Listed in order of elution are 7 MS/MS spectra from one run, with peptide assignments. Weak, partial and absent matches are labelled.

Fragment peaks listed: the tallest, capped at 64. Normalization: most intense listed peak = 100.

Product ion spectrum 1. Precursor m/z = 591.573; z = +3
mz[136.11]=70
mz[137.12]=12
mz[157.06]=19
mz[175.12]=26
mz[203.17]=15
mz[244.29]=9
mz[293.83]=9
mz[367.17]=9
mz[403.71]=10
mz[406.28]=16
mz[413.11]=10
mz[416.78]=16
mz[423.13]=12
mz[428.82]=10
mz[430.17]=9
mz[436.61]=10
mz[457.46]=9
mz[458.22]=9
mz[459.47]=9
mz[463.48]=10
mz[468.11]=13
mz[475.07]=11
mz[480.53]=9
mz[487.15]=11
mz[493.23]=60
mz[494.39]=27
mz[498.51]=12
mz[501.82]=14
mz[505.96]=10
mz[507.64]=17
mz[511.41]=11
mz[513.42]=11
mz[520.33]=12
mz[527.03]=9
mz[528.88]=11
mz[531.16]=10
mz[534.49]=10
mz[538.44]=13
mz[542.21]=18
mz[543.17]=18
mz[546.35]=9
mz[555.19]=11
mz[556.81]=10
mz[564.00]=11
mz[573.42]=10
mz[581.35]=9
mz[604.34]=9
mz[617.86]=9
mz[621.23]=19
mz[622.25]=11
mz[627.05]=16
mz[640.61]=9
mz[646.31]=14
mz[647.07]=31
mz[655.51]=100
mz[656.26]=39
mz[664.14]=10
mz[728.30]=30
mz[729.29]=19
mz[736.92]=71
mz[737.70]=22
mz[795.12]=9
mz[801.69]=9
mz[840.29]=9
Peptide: SDYGGSRDS[+79.9663]FQSSGSR, probability 0.70; else SDYGGS[+79.9663]RDSFQSSGSR, probability 0.25
From protein: Protein GTS1 (GTS1, P40956)
Assignments (best match): 136.11 imm Y, 157.06 y1-H2O, 175.12 y1, 406.28 y4, 423.13 b4, 468.11 y8++, 493.23 y5, 494.39 y5 isotope, 621.23 y6, 647.07 y11++, 655.51 y13-H3PO4++, 736.92 y14-H3PO4++

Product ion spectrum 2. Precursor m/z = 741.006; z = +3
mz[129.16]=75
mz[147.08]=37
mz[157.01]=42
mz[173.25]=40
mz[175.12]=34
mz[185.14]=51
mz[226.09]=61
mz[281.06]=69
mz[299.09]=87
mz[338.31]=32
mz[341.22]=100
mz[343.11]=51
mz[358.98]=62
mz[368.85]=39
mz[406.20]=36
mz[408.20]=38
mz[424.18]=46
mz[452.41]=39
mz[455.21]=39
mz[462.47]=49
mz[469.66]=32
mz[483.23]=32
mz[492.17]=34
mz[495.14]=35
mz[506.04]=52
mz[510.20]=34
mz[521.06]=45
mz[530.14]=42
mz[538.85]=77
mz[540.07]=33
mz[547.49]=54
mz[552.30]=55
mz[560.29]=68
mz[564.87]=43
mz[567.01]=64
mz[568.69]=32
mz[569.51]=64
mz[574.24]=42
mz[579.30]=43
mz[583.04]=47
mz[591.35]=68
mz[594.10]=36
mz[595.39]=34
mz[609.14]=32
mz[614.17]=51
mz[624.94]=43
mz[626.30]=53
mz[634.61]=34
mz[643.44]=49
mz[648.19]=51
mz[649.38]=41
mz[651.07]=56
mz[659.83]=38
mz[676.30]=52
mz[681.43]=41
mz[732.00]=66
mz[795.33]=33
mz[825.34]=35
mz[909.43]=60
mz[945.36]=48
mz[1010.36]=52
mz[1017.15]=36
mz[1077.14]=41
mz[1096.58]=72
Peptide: QESNPSILNNNTNNNDNYR, probability 0.99
From protein: Transcriptional activator/repressor GIS1 (GIS1, Q03833)
Assignments: 175.12 y1, 338.31 y2, 452.41 y3, 492.17 b9++, 567.01 y4, 681.43 y5, 795.33 y6, 909.43 y7, 1010.36 y8

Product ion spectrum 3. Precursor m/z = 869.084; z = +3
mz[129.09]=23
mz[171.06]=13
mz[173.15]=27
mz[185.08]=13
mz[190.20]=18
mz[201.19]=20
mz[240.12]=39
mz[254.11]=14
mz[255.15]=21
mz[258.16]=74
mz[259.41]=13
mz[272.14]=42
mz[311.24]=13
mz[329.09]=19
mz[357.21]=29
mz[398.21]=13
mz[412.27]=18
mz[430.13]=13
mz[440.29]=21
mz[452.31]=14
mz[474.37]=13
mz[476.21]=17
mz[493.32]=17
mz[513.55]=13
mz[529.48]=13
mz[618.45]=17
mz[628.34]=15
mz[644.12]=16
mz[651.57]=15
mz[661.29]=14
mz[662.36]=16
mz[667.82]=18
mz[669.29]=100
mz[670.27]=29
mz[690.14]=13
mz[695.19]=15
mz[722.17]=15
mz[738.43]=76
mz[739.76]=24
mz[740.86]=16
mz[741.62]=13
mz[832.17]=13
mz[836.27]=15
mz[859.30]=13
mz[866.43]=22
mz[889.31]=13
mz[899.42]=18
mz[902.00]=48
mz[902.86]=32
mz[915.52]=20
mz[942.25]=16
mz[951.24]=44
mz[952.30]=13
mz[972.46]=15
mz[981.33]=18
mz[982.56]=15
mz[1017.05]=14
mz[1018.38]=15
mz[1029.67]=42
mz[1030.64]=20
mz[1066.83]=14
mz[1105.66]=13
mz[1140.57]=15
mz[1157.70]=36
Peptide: SSTVTAGTPSSSSSIQYKS[+79.9663]PSNVPR, probability 0.90; else SSTVTAGTPSSSSSIQYKSPS[+79.9663]NVPR, probability 0.10
From protein: Serine/threonine-protein kinase KIC1 (KIC1, P38692)
Assignments (best match): 254.11 y2-H2O, 255.15 y2-NH3, 258.16 b3-H2O, 272.14 y2, 357.21 b4-H2O, 476.21 b5, 669.29 y6, 670.27 y6 isotope, 738.43 y7-H3PO4, 739.76 b16++, 836.27 y7, 859.30 y15++, 866.43 y8-H3PO4, 889.31 b10, 902.00 y17-H3PO4++ or y16++, 951.24 y17++, 1029.67 y9-H3PO4 or y19++, 1157.70 y10-H3PO4

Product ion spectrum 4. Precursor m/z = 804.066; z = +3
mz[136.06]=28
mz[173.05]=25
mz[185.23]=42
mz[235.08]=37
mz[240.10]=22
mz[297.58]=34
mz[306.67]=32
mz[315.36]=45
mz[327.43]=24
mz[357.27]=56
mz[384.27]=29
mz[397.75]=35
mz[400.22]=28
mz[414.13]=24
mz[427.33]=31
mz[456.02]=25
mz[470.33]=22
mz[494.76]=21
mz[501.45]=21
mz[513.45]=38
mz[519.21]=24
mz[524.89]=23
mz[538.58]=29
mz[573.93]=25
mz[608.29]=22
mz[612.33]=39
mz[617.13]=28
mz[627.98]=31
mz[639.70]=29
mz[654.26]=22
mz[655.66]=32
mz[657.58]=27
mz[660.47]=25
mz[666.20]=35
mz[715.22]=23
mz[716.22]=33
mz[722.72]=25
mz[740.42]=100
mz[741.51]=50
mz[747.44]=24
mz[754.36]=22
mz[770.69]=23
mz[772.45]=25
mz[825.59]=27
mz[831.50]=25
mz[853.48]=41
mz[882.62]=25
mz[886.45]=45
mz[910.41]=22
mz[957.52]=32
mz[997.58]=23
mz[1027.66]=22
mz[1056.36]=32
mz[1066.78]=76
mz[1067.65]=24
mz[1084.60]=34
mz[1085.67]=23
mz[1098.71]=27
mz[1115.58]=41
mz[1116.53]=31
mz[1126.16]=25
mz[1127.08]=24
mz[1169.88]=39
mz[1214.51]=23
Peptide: RTVPSAQLGSSIGTANGSDLS[+79.9663]PSK, probability 0.80; else RTVPSAQLGSSIGTANGSDLSPS[+79.9663]K, probability 0.20
From protein: Protein kinase C-like 1 (PKC1, P24583)
Assignments (best match): 240.10 b2-H2O, 357.27 b3, 400.22 y4-H3PO4, 427.33 b8++, 456.02 b9++, 612.33 b6, 627.98 b13++, 740.42 b7, 741.51 b7 isotope, 772.45 y8-H3PO4, 853.48 b8, 886.45 y9-H3PO4 or y19-H3PO4++, 910.41 b9, 997.58 b10, 1027.66 y21++, 1084.60 b11, 1085.67 b11 isotope

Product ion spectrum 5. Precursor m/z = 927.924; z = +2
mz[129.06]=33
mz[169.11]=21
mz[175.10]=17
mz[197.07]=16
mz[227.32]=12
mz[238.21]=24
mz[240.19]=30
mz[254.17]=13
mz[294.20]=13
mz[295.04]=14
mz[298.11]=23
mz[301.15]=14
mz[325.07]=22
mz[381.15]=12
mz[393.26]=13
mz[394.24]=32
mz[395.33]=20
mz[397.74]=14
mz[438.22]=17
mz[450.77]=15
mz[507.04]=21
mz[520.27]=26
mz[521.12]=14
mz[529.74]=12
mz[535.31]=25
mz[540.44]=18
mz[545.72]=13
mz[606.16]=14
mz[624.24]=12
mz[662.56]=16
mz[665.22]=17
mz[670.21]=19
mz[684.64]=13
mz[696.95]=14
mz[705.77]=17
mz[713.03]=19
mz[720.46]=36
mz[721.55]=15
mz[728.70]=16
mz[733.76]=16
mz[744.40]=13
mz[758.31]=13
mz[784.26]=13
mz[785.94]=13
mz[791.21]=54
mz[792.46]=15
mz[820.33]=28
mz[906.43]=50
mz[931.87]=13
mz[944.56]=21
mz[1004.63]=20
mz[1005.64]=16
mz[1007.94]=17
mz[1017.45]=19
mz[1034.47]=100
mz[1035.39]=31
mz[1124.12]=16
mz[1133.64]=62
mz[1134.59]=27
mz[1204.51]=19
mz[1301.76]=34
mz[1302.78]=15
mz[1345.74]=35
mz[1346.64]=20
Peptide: ESLGS[+79.9663]PAVQDASISSGNR, probability 0.70; else ES[+79.9663]LGSPAVQDASISSGNR, probability 0.30
From protein: Activator of C kinase protein 1 (ACK1, Q07622)
Assignments (best match): 175.10 y1, 520.27 y5, 624.24 b7-H3PO4, 720.46 y7, 721.55 y7 isotope, 791.21 y8, 906.43 y9, 1017.45 y10-NH3, 1034.47 y10, 1035.39 y10 isotope, 1133.64 y11, 1134.59 y11 isotope, 1204.51 y12 or b12-H2O, 1301.76 y13, 1302.78 y13 isotope

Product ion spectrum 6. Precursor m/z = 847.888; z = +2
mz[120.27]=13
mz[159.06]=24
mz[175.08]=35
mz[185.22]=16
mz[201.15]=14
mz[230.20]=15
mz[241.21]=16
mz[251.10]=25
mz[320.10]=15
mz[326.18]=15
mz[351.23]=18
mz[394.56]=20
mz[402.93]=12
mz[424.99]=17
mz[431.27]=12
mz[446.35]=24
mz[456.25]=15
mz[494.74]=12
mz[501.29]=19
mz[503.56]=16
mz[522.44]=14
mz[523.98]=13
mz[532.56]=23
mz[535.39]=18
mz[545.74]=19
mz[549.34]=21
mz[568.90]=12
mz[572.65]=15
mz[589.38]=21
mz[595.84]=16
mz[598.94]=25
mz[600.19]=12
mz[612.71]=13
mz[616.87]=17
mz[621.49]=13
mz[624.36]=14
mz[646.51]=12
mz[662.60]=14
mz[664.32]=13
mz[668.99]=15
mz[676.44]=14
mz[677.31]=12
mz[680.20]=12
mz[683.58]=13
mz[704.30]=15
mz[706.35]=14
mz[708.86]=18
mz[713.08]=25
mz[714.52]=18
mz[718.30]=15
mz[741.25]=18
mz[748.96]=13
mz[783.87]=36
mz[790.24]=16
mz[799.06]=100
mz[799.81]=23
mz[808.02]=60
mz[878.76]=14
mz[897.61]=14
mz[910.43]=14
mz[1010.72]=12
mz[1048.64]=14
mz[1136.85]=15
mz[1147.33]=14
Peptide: RTES[+79.9663]GSSFVDLFNR, probability 0.35; else RTESGSS[+79.9663]FVDLFNR, probability 0.25; else RTESGS[+79.9663]SFVDLFNR, probability 0.15; else RT[+79.9663]ESGSSFVDLFNR, probability 0.10
From protein: BEM1-interacting protein 1 (BOI1, P38041)
Assignments (best match): 120.27 imm F, 175.08 y1, 230.20 a2, 241.21 b2-NH3, 456.25 b4-H3PO4, 549.34 y4, 664.32 y5, 680.20 b6-H2O, 799.06 parent-H3PO4++, 910.43 y7

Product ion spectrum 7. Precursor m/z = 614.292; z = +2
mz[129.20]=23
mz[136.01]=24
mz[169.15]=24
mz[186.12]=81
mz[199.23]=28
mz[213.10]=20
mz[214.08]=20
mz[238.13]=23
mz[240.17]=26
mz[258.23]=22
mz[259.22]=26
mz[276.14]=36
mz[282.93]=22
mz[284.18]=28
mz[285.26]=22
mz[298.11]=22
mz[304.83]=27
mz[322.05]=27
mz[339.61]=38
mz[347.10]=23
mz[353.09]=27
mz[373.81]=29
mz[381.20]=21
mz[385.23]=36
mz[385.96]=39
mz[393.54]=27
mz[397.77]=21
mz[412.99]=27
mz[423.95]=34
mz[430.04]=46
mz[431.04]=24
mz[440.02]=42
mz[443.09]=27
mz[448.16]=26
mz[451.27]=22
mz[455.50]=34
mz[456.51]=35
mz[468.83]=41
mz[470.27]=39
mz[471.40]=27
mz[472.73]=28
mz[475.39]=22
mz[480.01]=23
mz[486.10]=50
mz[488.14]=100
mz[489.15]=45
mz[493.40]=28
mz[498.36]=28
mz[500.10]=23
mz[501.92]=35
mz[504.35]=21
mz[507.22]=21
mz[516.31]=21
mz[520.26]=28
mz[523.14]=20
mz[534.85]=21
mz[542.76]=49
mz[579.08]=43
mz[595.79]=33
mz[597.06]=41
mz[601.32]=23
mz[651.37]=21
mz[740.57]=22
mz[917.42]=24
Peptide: NVS[+79.9663]FVLPDEK, probability 0.99
From protein: Condensin complex subunit 3 (YCG1, Q06680)
Assignments: 129.20 y1-H2O, 186.12 a2, 214.08 b2, 258.23 y2-H2O, 259.22 y2-NH3, 276.14 y2, 353.09 a3, 381.20 b3, 430.04 b4-H3PO4, 488.14 y4, 500.10 a4, 601.32 y5

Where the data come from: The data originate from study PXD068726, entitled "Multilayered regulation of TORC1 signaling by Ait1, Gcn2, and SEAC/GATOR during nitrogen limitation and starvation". Organism(s): Saccharomyces cerevisiae. The study examines how the TORC1 regulators Ait1, Gcn2 and SEAC/GATOR tune TORC1 signalling in budding yeast as cells shift from glutamine to proline medium and then to complete nitrogen starvation. Phosphoproteomics, with total protein measured from the enrichment flow-through, is compared across mutant strains and nitrogen conditions. Proteins reduced/alkylated (TCEP, iodoacetamide), digested with LysC then trypsin, C18 desalted, phosphopeptides enriched with Ti(IV)-IMAC (flow-through kept for total protein); label-free LC-MS/MS on Orbitrap Fusion Lumos. Peptides were generated by digestion with trypsin. For these measurements the instrument was Orbitrap Fusion Lumos. Fragments were measured at unit resolution, so match them within 0.5 m/z.